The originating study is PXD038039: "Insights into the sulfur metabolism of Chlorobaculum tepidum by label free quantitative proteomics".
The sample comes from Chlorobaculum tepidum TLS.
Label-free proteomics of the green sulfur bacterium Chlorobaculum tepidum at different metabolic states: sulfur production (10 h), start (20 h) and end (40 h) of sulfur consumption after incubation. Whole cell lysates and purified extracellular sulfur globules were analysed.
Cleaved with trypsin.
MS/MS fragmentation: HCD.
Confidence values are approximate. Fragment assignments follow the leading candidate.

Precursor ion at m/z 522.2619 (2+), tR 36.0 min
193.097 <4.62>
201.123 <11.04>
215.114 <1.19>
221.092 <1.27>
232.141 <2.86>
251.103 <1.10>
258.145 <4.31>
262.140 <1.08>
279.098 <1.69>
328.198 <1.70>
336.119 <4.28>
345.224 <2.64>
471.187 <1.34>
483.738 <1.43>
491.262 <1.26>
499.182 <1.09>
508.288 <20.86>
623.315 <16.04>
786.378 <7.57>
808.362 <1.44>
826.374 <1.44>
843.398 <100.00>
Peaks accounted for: y2 = 232.141; y3 = 345.224; y4 = 508.288; y5 = 623.315; y6 = 786.378; y7 = 843.398; b2 = 201.123; b3 = 258.145; y2-NH3 = 215.114; y3-NH3 = 328.198; y4-NH3 = 491.262; y7-NH3 = 826.374; int(GY-CO) = 193.097; int(GY) = 221.092; int(YD-CO) = 251.103; int(YD) = 279.098; int(GYD) = 336.119; int(GYDY) = 499.182
Sequence: SIGYDYLGR, probability 0.99
Molecular formula: C47H70N12O15
Calculated mass: 1042.5084 Da
Mass error: +0.8 ppm
Cleavages seen: 6 of 8
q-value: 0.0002
Measured neutral mass: 1042.509 Da
Stretches of unproven order: S1-I2, G8-R9